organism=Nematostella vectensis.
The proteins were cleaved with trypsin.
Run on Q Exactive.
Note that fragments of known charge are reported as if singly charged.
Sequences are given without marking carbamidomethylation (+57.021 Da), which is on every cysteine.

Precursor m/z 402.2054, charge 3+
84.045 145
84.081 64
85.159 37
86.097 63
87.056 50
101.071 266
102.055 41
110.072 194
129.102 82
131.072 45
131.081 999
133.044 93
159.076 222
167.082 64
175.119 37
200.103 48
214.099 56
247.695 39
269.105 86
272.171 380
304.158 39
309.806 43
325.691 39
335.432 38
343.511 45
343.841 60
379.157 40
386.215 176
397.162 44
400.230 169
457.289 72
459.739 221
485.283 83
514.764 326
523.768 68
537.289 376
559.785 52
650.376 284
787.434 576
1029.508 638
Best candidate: SAQMHIHQPR
Probability correct: 99%
Competing matches: nothing close
Matched intensity: 75% | Backbone bonds with an ion: 8 of 9 | Organism: Nematostella vectensis
Peak annotations: a2 at 131.081, y8-NH3 at 1029.508, y6 at 787.434, y2 at 272.171, y4 at 537.289, y5 at 650.376, Q immonium at 101.071, b2 at 159.076, y7++ at 459.739, H immonium at 110.072, y3 at 400.230, Q-NH3 immonium at 84.045, internal MH at 269.105, y8++ at 523.768, L/I immonium at 86.097, internal AQ at 200.103, y5++ at 325.691, y1 at 175.119